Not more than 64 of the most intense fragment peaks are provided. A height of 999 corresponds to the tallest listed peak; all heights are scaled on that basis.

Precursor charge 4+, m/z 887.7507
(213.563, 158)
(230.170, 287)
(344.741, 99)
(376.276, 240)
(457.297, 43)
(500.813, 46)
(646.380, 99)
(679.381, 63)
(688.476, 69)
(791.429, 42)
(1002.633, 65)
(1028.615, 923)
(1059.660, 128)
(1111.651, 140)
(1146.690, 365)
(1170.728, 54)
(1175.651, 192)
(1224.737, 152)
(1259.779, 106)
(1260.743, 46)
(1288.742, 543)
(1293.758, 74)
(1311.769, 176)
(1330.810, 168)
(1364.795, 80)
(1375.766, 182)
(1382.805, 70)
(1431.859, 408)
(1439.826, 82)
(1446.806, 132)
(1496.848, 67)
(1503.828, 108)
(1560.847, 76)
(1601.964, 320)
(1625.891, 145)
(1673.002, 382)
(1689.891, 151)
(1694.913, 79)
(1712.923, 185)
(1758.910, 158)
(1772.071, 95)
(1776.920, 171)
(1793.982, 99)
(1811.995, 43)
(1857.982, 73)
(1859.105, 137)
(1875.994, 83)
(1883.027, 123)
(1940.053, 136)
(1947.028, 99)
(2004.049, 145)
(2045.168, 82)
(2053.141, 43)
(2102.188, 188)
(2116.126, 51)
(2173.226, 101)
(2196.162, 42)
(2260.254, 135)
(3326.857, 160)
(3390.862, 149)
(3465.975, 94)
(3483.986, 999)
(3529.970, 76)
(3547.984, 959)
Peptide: (tmt)-TK(tmt)PQDM(ox)ISAGGESVAGITAISGK(tmt)PGDK(tmt)
Confidence: 0.99
Modifications: a TMT 6/10/11-plex tag on the N-terminus, a TMT 6/10/11-plex tag on K2, oxidation on M6, a TMT 6/10/11-plex tag on K23 and a TMT 6/10/11-plex tag on K27 | Mass error: -0.1 ppm | Matched intensity: 79% | Cleavages seen: 21 of 26 | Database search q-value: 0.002 | Protein match: Calpastatin (CAST, P20810) | Taxon: Homo sapiens | Precursor neutral mass: 3546.974 Da | Stretches of unproven order: T1-K2, P3-Q4, K23-D26
Peak labels: 3547.984 -> precursor; 1028.615 -> b5; 1288.742 -> b7; 1431.859 -> y10; 1673.002 -> y13; 1146.690 -> y7; 1601.964 -> y12; 230.170 -> intact tag; 376.276 -> y1; 1175.651 -> b6; 2102.188 -> y18; 1712.923 -> b13-CH4SO; 1375.766 -> b8; 1311.769 -> b8-CH4SO; 1776.920 -> b13; 1330.810 -> y9; 1758.910 -> b13-H2O; 1224.737 -> b7-CH4SO; 1689.891 -> b12; 1625.891 -> b12-CH4SO; 2004.049 -> b16; 1111.651 -> b6-CH4SO; 1859.105 -> y15; 1940.053 -> b16-CH4SO; 2260.254 -> y20; 1446.806 -> b9; 1059.660 -> y6; 1883.027 -> b15-CH4SO; 1503.828 -> b10; 1259.779 -> y8; 2173.226 -> y19; 1947.028 -> b15; 344.741 -> b2 2+; 1772.071 -> y14; 1875.994 -> b14; 1439.826 -> b10-CH4SO; 2045.168 -> y17; 1560.847 -> b11; 1857.982 -> b14-H2O; 1382.805 -> b9-CH4SO; 688.476 -> b2; 1496.848 -> b11-CH4SO; 1002.633 -> y5; 679.381 -> b8-H2O 2+; 1260.743 -> a7; 2053.141 -> b17-CH4SO; 1811.995 -> b14-CH4SO; 457.297 -> b4 2+

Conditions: Biological source: Homo sapiens. Sample conditions: material: esophageal biopsy; multiplexed: Barrett's esophagus, paired adjacent normal and non-Barrett's control biopsies. Proteins were digested with trypsin. These spectra were measured on Q Exactive HF-X. The peak lists were processed by MaxQuant, which moves fragments of known charge to their 1+ m/z.